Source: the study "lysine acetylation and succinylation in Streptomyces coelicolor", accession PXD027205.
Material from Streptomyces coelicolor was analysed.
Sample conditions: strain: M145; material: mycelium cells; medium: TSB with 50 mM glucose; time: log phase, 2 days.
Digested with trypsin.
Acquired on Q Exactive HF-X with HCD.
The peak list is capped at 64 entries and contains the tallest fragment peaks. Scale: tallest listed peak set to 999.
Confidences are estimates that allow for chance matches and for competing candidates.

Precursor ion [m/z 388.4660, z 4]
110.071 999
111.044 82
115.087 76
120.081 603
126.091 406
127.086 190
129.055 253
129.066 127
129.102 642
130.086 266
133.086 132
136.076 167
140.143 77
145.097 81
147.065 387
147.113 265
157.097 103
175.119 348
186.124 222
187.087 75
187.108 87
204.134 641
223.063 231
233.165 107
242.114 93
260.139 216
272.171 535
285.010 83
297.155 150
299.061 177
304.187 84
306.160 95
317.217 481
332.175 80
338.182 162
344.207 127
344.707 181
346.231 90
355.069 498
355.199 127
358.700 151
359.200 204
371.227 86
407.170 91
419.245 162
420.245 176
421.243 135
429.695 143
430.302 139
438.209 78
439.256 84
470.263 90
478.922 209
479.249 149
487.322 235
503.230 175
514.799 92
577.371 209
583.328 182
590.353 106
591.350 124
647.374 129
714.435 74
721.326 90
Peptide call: VDK(+43.01)HSNLHFIIGK
Match probability: 65%
Other candidates: (+43.01)-VDKHSNLHFIIGK, 25%
The site of the modification is ambiguous.
Protein: Large ribosomal subunit protein uL1 (rplA, P48950)
Location: 165-177
Protein's organism: Streptomyces coelicolor
Assigned peaks (best match): 110.071 H immonium, 120.081 F immonium, 129.102 y1-H2O, 130.086 y1-NH3, 147.113 y1, 186.124 y2-H2O, 187.108 a2, 204.134 y2, 242.114 b6³⁺, 317.217 y3, 430.302 y4, 514.799 y9²⁺, 577.371 y5, 583.328 y10²⁺, 714.435 y6